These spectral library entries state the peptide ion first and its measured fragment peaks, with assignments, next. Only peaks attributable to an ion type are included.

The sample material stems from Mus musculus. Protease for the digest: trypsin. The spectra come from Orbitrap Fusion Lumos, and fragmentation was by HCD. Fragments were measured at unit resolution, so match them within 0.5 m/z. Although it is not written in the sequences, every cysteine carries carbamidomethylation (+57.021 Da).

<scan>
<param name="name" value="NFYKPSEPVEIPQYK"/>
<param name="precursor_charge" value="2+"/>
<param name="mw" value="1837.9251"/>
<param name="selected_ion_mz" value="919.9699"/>
<x>129.14 136.09 147.07 234.13 262.08 292.19 310.20 407.12 425.18 426.21 438.24 439.23 517.23 518.26 535.24 536.22 648.27 649.42 650.27 777.30 778.32 866.42 973.52 974.48 1286.64 1287.61</x>
<RelativeIntensity>35 23 4 35 47 38 20 6 46 11 5 11 5 5 100 32 16 7 4 9 5 6 11 7 11 12</RelativeIntensity>
<label>"y_1-H2O" "immonium Y" "y_1" "a_2" "b_2" "y_2-H2O" "y_2" "b_3-H2O" "b_3" "b_3 13C" "y_3" "y_7++" "y_4-H2O" "y_4-NH3" "y_4" "y_4 13C" "y_5" "y_5 13C" "b_5" "y_6" "y_6 13C" "b_7" "y_8" "y_8 13C" "y_11" "b_11-NH3"</label>
</scan>
Certainty: near certain